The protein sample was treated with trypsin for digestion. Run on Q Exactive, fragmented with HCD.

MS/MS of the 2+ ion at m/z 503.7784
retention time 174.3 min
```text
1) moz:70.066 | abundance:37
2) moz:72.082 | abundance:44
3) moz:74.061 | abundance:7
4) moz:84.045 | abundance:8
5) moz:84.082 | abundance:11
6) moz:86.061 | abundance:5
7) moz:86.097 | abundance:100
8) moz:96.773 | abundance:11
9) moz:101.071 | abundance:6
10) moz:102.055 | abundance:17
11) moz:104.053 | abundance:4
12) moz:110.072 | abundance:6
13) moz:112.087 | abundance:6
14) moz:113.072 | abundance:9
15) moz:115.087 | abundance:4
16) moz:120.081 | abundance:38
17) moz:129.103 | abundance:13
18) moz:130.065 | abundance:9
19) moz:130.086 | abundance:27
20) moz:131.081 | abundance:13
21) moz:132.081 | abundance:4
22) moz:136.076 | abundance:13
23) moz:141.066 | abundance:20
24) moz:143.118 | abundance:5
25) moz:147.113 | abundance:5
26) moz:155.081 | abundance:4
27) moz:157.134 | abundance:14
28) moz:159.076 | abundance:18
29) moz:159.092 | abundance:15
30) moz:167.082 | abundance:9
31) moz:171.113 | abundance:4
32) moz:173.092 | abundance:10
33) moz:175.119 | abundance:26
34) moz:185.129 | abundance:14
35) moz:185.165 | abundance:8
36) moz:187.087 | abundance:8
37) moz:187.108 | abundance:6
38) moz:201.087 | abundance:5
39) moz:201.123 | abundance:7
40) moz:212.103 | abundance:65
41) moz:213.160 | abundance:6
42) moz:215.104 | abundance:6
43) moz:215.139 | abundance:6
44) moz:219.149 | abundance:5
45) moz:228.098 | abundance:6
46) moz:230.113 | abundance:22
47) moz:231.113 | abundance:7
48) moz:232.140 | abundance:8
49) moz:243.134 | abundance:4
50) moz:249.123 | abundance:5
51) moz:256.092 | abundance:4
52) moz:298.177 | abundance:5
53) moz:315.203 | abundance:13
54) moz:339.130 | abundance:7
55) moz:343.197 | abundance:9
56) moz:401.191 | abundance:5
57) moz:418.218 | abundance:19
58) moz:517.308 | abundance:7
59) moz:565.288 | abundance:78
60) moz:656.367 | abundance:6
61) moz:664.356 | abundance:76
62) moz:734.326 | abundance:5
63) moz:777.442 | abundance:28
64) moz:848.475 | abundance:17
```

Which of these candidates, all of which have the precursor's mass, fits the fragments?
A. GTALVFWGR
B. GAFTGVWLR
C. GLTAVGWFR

Candidate A.

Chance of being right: 99%
Fragment ions: 86.097 = imm L/I, 565.288 = y4+, 664.356 = y5+, 212.103 = b3-H2O+, 72.082 = imm V, 120.081 = imm F, 777.442 = y6+, 175.119 = y1+, 230.113 = b3+, 141.066 = b2-H2O+, 418.218 = y3+, 159.076 = b2+, 848.475 = y7+, 159.092 = imm W, 157.134 = int. AL-CO, 185.129 = int. AL, 315.203 = a4+, 131.081 = a2+, 173.092 = int. TA, 343.197 = b4+, 232.140 = y2+, 185.165 = int. LV-CO, 74.061 = imm T, 112.087 = imm R-NH3, 213.160 = int. LV, 401.191 = y3-NH3+, 155.081 = int. TA-H2O